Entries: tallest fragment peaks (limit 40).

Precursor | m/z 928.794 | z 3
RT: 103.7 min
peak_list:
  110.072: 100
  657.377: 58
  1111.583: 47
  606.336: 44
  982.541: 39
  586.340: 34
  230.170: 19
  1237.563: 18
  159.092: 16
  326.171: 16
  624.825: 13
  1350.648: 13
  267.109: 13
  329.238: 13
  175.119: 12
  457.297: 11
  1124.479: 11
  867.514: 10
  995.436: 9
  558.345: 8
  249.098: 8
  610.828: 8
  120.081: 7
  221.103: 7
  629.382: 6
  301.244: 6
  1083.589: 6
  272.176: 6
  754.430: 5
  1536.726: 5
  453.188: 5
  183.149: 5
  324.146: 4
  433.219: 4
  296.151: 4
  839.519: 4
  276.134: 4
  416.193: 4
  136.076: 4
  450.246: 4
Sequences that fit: {"(tmt)-VQEAPIDEHWIIEC(cam)NDGVFQR": "99%"}
Backbone bonds with an ion: 16 of 20
Organism: Homo sapiens
Precursor neutral mass: 2783.360 Da
Fragment matches:
110.072,H immonium
657.377,b4
1111.583,b8
606.336,y5
982.541,b7
586.340,b3
230.170,tag ion
1237.563,y10
159.092,W immonium
326.171,PID internal
624.825,b9++
1350.648,y11
267.109,EH internal
329.238,b1
175.119,y1
457.297,b2
1124.479,y9
867.514,b6
995.436,y8
558.345,a3
249.098,EH-H2O internal
120.081,F immonium
629.382,a4
301.244,a1
1083.589,a8
754.430,b5
1536.726,y12
453.188,EHW internal
324.146,HW internal
433.219,y3-NH3
296.151,HW-CO internal
839.519,a6
276.134,FQ internal
450.246,y3

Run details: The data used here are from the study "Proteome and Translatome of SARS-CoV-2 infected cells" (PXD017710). The sample was sourced from Homo sapiens. Experimental condition: run type: fraction series; material: cells; fraction: 3. Digestion enzyme: trypsin. Instrument: Q Exactive HF, HCD.